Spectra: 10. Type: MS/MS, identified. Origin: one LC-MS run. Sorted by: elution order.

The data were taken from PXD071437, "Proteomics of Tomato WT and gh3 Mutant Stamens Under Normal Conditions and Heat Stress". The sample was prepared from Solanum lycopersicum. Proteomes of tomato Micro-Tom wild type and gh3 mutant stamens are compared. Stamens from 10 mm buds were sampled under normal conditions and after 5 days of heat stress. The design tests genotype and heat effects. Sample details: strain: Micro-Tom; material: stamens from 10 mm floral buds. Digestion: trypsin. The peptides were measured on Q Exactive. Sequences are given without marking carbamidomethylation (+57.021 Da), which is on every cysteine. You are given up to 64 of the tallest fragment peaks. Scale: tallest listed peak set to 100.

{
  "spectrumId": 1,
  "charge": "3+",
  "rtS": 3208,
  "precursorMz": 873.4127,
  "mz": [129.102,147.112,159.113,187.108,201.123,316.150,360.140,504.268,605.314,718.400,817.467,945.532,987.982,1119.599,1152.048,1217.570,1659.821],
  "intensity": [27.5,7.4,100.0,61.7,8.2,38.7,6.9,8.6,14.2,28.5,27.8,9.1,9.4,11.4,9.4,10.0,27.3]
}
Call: SVEVDDGEKPNAEESSQVITEEVK
Reliability: probable, 90%
Modified residues: none
Bond coverage: 10 of 23
Protein: Uncharacterized protein (LOC101267652, A0A3Q7EPH8)
Protein's organism: Solanum lycopersicum
Stretches of unproven order: S1-V2, V4-K9, P10-E14, E21-V23
Identified fragments: y1 +K at 147.112, y4 +EEV at 504.268, y5 +T at 605.314, y6 +I at 718.400, y7 +V at 817.467, y8 +Q at 945.532, y10 +SS at 1119.599, y15 at 1659.821, y21 2+ at 1152.048, b2 +SV at 187.108, b3 +E at 316.150, y1-H2O at 129.102, a2 at 159.113, TEE internal at 360.140

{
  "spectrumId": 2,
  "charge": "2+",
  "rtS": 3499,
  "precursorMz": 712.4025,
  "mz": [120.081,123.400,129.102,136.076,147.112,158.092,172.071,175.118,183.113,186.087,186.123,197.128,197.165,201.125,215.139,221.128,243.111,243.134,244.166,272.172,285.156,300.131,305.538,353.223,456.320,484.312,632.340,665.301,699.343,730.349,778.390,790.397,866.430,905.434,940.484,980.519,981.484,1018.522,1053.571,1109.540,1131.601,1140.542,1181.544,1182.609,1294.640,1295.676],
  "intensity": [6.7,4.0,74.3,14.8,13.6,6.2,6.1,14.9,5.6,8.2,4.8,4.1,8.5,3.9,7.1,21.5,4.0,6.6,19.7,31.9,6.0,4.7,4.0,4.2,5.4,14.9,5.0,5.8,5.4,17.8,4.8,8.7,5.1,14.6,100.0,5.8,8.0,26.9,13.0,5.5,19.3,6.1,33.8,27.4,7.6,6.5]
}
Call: KIEIPLPNEQSR
Reliability: probable, 90%
Modified residues: none
Bond coverage: 5 of 11
Protein: 26S proteasomal subunit RPT4a (RPT4a, A0A3Q7ETU0)
Protein's organism: Solanum lycopersicum
Stretches of unproven order: K1-I2, P5-L6, P7-S11
Identified fragments: y1 +R at 175.118, y6 at 730.349, y8 +PL at 940.484, y9 +I at 1053.571, y10 +E at 1182.609, b4 at 484.312, y1-NH3 at 158.092, a4 at 456.320

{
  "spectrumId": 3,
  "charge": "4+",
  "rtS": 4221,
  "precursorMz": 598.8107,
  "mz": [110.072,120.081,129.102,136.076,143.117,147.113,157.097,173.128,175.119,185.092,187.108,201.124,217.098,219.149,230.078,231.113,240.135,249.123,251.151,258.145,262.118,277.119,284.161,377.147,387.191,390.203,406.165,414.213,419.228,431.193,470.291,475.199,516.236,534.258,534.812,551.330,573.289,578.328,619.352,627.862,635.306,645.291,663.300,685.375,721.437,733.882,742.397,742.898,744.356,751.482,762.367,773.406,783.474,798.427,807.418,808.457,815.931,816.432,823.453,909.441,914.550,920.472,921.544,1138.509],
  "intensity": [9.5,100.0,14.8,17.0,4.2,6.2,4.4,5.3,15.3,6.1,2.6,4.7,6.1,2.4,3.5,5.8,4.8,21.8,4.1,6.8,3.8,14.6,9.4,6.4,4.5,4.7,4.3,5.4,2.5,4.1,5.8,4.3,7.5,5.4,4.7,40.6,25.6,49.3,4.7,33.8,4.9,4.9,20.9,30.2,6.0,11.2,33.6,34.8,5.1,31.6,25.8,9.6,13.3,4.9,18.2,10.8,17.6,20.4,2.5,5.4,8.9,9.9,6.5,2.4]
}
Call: KEEEFVFNDVSERPTPSILR
Reliability: confident, 99%
Modified residues: none
Bond coverage: 13 of 19
Protein: Peptidase M1 alanyl aminopeptidase C-terminal domain-containing protein (A0A3Q7HW79)
Protein's organism: Solanum lycopersicum
Stretches of unproven order: K1-E2, P14-L19
Identified fragments: y1 +R at 175.119, y7 at 783.474, y8 2+ +R at 470.291, y9 2+ +E at 534.812, y10 2+ +S at 578.328, y11 2+ +V at 627.862, y12 2+ +D at 685.375, y13 2+ +N at 742.397, y14 2+ +F at 815.931, b2 +KE at 258.145, b3 +E at 387.191, b4 +E at 516.236, b5 +F at 663.300, b6 +V at 762.367, b7 +F at 909.441, b9 +ND at 1138.509, y11-NH3 2+ at 619.352, y13-NH3 2+ at 733.882, y14-NH3 2+ at 807.418, b2-H2O at 240.135, b3-H2O 2+ at 185.092, b5-H2O at 645.291, b6-H2O at 744.356, a5 at 635.306, SI-CO internal at 173.128, VS internal at 187.108, SI internal at 201.124, ND internal at 230.078, EF-CO internal at 249.123, FN internal at 262.118, EF internal at 277.119, FND internal at 377.147, EEF internal at 406.165, immonium F at 120.081, y13 2+ isotope at 742.898, y14 2+ isotope at 816.432

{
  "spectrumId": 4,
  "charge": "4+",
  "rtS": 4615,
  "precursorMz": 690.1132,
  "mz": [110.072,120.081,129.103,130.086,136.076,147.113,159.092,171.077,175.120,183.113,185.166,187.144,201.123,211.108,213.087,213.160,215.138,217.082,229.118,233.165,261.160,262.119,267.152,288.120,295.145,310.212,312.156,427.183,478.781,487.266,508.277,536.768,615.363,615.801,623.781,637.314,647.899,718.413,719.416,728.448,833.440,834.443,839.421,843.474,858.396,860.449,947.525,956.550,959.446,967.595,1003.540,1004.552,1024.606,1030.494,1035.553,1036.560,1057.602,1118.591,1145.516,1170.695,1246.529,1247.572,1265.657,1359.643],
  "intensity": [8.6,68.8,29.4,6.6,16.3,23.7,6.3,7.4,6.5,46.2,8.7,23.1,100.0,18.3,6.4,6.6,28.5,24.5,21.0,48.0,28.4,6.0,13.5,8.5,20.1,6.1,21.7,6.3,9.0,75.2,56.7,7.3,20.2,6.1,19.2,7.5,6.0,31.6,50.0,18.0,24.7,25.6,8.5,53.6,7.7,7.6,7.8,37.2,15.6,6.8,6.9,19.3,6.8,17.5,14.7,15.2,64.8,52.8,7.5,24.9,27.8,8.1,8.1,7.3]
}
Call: EVTDATGRPSTTEEILTIDIKPGWK
Reliability: probable, 90%
Modified residues: none
Bond coverage: 9 of 24
Protein: J domain-containing protein (A0A3Q7HVN5)
Protein's organism: Solanum lycopersicum
Stretches of unproven order: E1-V2, T3-I15, P22-W24
Identified fragments: y1 +K at 147.113, y4 +PGW at 487.266, y5 +K at 615.363, y6 +I at 728.448, y7 +D at 843.474, y8 +I at 956.550, y8 2+ at 478.781, y9 +T at 1057.602, y10 +L at 1170.695, b2 +EV at 229.118, y1-H2O at 129.103, y1-NH3 at 130.086, b2-H2O at 211.108, b3-H2O at 312.156, b4-H2O at 427.183, a2 at 201.123, TDA internal at 288.120, immonium W at 159.092
Another precursor seems to contribute: IFNGLDPIPTYK (2+, m/z 689.38): b2 at 261.160, y4 at 508.277, y6 at 718.413, y7 at 833.440, y9 at 1003.540

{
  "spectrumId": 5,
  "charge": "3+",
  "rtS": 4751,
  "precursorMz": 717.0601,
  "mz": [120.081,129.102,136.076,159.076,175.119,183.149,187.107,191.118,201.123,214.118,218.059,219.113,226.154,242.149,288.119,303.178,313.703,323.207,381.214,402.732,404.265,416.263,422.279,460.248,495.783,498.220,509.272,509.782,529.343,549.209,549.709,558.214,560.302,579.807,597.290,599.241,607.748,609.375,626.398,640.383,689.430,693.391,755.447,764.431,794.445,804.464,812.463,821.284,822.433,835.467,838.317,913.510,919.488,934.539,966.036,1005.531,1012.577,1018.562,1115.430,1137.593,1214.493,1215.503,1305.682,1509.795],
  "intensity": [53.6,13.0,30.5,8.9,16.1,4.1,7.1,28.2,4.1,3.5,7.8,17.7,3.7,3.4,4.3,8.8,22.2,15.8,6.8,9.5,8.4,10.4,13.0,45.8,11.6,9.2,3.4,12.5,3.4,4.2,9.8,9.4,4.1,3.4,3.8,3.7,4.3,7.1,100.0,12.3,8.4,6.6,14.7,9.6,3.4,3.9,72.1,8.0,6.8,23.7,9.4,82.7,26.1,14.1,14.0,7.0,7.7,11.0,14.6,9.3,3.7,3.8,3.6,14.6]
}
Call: FAPPKVPGIDDVTGEPLIQR
Reliability: confident, 99%
Modified residues: none
Bond coverage: 11 of 19
Protein: adenylate kinase (A0A3Q7FPB3)
Protein's organism: Solanum lycopersicum
Stretches of unproven order: F1-A2, P3-V6, P7-D11
Identified fragments: y1 +R at 175.119, y2 +Q at 303.178, y3 +I at 416.263, y4 +L at 529.343, y5 +P at 626.398, y5 2+ at 313.703, y6 +E at 755.447, y7 +G at 812.463, y8 +T at 913.510, y9 +V at 1012.577, y14 at 1509.795, y18 2+ at 966.036, b2 +FA at 219.113, b6 at 640.383, b11 at 1137.593, y5-NH3 at 609.375, b10-NH3 at 1005.531, b11-H2O 2+ at 560.302, a2 at 191.118, TG internal at 159.076, VT internal at 201.123, PK internal at 226.154, IQ internal at 242.149, TGE internal at 288.119, PPK internal at 323.207, PPKV internal at 422.279, PGIDD internal at 498.220, PGIDDV internal at 597.290, immonium F at 120.081

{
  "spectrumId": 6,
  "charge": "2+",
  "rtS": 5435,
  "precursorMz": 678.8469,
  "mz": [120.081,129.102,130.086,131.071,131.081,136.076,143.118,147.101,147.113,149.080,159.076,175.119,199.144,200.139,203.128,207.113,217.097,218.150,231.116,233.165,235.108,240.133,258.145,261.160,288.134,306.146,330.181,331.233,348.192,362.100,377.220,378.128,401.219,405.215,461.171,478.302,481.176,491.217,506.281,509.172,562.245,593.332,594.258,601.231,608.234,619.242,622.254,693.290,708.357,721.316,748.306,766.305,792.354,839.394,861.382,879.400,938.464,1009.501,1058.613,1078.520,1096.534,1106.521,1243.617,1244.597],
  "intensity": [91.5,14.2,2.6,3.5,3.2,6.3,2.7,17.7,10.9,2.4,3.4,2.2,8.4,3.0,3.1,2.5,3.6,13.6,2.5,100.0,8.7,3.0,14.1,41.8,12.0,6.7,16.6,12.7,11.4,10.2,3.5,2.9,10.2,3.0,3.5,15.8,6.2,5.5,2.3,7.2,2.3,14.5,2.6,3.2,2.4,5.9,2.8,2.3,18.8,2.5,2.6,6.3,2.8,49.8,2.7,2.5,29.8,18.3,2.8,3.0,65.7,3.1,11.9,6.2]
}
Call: IFSAVMDDFLAK
Reliability: confident, 99%
Modified residues: none
Bond coverage: 10 of 11
Protein: Pectin acetylesterase (A0A3Q7HJU0)
Protein's organism: Solanum lycopersicum
Stretches of unproven order: I1-F2
Identified fragments: y1 +K at 147.113, y2 +A at 218.150, y3 +L at 331.233, y4 +F at 478.302, y5 +D at 593.332, y6 +D at 708.357, y7 +M at 839.394, y8 +V at 938.464, y9 +A at 1009.501, y10 +S at 1096.534, b2 +IF at 261.160, b3 +S at 348.192, b8 at 879.400, y1-H2O at 129.102, y1-NH3 at 130.086, y2-H2O at 200.139, y10-H2O at 1078.520, b3-H2O at 330.181, b4-H2O at 401.219, b8-H2O at 861.382, a2 at 233.165, SA-CO internal at 131.081, SA internal at 159.076, FS-CO internal at 207.113, FS-H2O internal at 217.097, VM internal at 231.116, FS internal at 235.108, SAV-H2O internal at 240.133, SAV internal at 258.145, FSA-H2O internal at 288.134, FSA internal at 306.146, MDD internal at 362.100, DDF internal at 378.128, FSAV internal at 405.215, VMDD internal at 461.171, DDFL internal at 491.217, MDDF internal at 509.172, immonium F at 120.081

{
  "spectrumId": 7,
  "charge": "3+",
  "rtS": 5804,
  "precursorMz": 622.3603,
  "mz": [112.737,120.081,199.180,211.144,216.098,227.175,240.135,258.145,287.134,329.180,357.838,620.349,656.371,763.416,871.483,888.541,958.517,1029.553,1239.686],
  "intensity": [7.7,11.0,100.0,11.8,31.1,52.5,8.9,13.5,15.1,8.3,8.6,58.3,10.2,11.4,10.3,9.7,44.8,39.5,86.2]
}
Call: LILSGAAPLASHVEAFLR
Reliability: probable, 90%
Modified residues: none
Bond coverage: 6 of 17
Protein: Long-chain-fatty-acid--CoA ligase (A0A3Q7HWQ1)
Protein's organism: Solanum lycopersicum
Stretches of unproven order: S4-A7, P8-L9, H12-R18
Identified fragments: y7 at 871.483, y8 +S at 958.517, y9 +A at 1029.553, y11 +PL at 1239.686, y11 2+ at 620.349, y15 2+ at 763.416, b2 +LI at 227.175, a2 at 199.180, PL internal at 211.144, SGA internal at 216.098, AAP internal at 240.135, LSG internal at 258.145, SGAA internal at 287.134, immonium F at 120.081

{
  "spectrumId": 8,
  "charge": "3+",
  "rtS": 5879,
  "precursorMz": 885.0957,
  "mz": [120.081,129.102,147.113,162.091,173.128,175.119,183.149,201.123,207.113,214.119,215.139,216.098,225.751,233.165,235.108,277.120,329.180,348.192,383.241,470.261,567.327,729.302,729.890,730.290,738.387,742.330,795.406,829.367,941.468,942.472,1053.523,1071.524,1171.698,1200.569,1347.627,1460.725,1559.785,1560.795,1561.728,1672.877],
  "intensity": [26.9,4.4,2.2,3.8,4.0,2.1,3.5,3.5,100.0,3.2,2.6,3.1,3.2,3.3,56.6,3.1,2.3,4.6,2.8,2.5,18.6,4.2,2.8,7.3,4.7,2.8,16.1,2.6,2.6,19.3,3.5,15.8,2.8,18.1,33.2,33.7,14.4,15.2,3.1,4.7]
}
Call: SFLSSDENTLVLFEEFGGNPSHVK
Reliability: confident, 99%
Modified residues: none
Bond coverage: 14 of 23
Protein: Beta-galactosidase (LOC101260450, A0A3Q7I5X6)
Protein's organism: Solanum lycopersicum
Stretches of unproven order: S1-F2, S4-T9, G18-N19, P20-S21, H22-V23
Identified fragments: y1 +K at 147.113, y3 +HV at 383.241, y5 +PS at 567.327, y7 +GN at 738.387, y8 +G at 795.406, y9 +F at 942.472, y10 +E at 1071.524, y11 +E at 1200.569, y12 +F at 1347.627, y13 +L at 1460.725, y14 +V at 1559.785, y15 +L at 1672.877, b2 +SF at 235.108, b3 +L at 348.192, y1-H2O at 129.102, y10-H2O at 1053.523, a2 at 207.113, LS-CO internal at 173.128, LS internal at 201.123, TL internal at 215.139, NT internal at 216.098, FE internal at 277.120, NTL internal at 329.180, immonium F at 120.081, y14 isotope at 1560.795

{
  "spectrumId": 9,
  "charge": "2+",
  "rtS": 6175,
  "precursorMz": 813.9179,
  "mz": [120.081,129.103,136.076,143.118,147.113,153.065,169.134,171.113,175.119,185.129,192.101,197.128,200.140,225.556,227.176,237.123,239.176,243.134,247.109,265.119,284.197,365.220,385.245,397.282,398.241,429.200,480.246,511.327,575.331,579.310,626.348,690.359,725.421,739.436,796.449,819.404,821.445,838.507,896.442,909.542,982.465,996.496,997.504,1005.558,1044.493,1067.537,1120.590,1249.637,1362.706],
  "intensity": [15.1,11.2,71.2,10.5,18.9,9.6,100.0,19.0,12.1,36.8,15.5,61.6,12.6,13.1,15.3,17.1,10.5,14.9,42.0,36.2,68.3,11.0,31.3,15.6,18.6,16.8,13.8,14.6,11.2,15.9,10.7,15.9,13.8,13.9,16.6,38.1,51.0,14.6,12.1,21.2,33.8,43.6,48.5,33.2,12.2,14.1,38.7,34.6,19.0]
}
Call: YTLEDAIEIVDFAK
Reliability: confident, 99%
Modified residues: none
Bond coverage: 9 of 13
Stretches of unproven order: Y1-T2, A6-I7, E8-I9, F12-A13
Identified fragments: y1 +K at 147.113, y3 +FA at 365.220, y4 +D at 480.246, y5 +V at 579.310, y7 +EI at 821.445, y9 +AI at 1005.558, y10 +D at 1120.590, y11 +E at 1249.637, y12 +L at 1362.706, b2 +YT at 265.119, y1-H2O at 129.103, y2-H2O at 200.140, b2-H2O at 247.109, a2 at 237.123, LEDA internal at 429.200, immonium F at 120.081, immonium Y at 136.076
Another precursor seems to contribute: IAVNILDVAVSM[Oxidation]PVIG (2+, m/z 813.96): b2 at 185.129, b3 at 284.197, y4 at 385.245, b4 at 398.241, b5 at 511.327, b7 at 739.436, b8 at 838.507, b9 at 909.542

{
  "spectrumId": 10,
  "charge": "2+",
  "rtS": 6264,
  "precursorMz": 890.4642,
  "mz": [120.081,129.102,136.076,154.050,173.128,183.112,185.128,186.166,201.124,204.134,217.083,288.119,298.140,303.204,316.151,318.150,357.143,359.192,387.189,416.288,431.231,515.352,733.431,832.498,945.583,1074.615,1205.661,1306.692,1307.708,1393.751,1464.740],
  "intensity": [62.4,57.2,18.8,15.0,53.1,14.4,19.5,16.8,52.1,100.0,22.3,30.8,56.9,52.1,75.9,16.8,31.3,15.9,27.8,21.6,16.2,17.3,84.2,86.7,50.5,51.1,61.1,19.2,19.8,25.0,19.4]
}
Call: VTDASTMEIVSMVLVGK
Reliability: confident, 99%
Modified residues: none
Bond coverage: 12 of 16
Protein: acetylglutamate kinase (NAGK, K4D4H5)
Protein's organism: Solanum lycopersicum
Stretches of unproven order: V1-T2, S5-T6, S11-M12, G16-K17
Identified fragments: y2 +GK at 204.134, y3 +V at 303.204, y4 +L at 416.288, y5 +V at 515.352, y7 +SM at 733.431, y8 +V at 832.498, y9 +I at 945.583, y10 +E at 1074.615, y11 +M at 1205.661, y13 +ST at 1393.751, b2 +VT at 201.124, b3 +D at 316.151, b4 +A at 387.189, y1-H2O at 129.102, b2-H2O at 183.112, b3-H2O at 298.140, a2 at 173.128, a4 at 359.192, TD internal at 217.083, TDA internal at 288.119, VSM internal at 318.150, IVSM internal at 431.231